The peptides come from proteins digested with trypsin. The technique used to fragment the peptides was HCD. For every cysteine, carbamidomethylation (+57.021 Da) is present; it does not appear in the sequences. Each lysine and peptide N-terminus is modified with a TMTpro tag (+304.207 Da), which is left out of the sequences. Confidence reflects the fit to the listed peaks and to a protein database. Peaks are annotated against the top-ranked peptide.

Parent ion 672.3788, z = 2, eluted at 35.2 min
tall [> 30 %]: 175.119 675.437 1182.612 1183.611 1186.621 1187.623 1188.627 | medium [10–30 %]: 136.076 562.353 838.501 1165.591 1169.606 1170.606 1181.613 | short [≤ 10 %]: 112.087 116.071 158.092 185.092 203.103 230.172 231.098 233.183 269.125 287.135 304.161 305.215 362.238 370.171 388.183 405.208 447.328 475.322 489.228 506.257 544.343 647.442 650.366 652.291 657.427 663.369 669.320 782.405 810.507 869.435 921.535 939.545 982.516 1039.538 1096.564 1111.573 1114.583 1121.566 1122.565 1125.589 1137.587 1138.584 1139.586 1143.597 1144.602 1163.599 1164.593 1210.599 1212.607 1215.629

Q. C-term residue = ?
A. Arginine [R].

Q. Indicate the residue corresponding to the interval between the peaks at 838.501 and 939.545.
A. The interval measures 101.044 and matches threonine (T), residue mass 101.048.

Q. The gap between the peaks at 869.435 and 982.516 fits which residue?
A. The gap comes to 113.081. The residue that fits is leucine or isoleucine (L/I), residue mass 113.084.

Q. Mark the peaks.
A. 175.119 [y(1) +R]; 304.161 [y(2) +E]; 405.208 [y(3) +T]; 506.257 [y(4) +T]; 669.320 [y(5) +Y]; 782.405 [y(6) +L]; 869.435 [y(7) +S]; 982.516 [y(8) +L]; 362.238 [b(1) +G]; 475.322 [b(2) +L]; 562.353 [b(3) +S]; 675.437 [b(4) +L]; 838.501 [b(5) +Y]; 939.545 [b(6) +T]; 158.092 [y(1)-NH3]; 287.135 [y(2)-NH3]; 388.183 [y(3)-NH3]; 489.228 [y(4)-NH3]; 652.291 [y(5)-NH3]; 544.343 [b(3)-H2O]; 657.427 [b(4)-H2O]; 921.535 [b(6)-H2O]; 447.328 [a(2)]; 647.442 [a(4)]; 810.507 [a(5)]; 663.369 [precursor-H2O^2]; 112.087 [imm(R-NH3)]; 136.076 [imm(Y)]; 305.215 [cleaved tag]

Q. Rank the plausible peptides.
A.
* GLSLYTTER - 99%

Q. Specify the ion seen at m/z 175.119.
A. m/z 175.119 is due to y(1), that is, the last residue (R), charge 1+.

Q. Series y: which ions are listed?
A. y1, y2, y3, y4, y5, y6, y7 and y8.

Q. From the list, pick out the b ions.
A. b1, b2, b3, b4, b5 and b6.

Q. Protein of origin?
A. Transformer-2 protein homolog alpha (TRA2A, Q13595), residues 125 to 133 (shared; other genes: 1).